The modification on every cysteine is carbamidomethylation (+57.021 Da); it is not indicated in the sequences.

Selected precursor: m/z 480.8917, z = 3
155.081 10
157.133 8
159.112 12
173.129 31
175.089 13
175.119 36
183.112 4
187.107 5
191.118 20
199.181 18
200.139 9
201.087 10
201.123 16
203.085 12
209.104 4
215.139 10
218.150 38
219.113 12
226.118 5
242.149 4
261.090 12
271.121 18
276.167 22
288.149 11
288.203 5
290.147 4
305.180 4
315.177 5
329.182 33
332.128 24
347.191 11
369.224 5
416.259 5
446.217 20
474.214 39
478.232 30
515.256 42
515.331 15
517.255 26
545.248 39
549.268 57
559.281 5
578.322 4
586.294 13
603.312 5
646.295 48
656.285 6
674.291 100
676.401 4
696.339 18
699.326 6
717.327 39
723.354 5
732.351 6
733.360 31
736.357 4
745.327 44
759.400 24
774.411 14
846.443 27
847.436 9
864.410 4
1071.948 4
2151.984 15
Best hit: MRGEAEAFAMEAK [almost certain]
Share of listed intensity explained: 59% | Neutral mass: 1439.653 Da | Order not shown by the fragments: M1-R2, G3-E4, A12-K13
Marked peaks: int. AM-CO = 175.089; int. AF-CO = 191.118; y2-H2O+ = 200.139; int. EA = 201.087; y2-NH3+ = 201.123; int. AM = 203.085; y2+ = 218.150; int. AF = 219.113; int. ME = 261.090; b2-NH3+ = 271.121; b2+ = 288.149; int. AFA = 290.147; y3-H2O+ = 329.182; int. AME = 332.128; y3+ = 347.191; a4+ = 446.217; b4+ = 474.214; y4+ = 478.232; a5+ = 517.255; b5+ = 545.248; y5+ = 549.268; a6+ = 646.295; b6-H2O+ = 656.285; b6+ = 674.291; y6+ = 696.339; b7+ = 745.327

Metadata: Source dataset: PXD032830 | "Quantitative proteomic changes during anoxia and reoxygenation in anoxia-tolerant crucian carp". Sample conditions: organism: Carassius carassius. The digest was prepared with trypsin. Mass spectrometer: Q Exactive.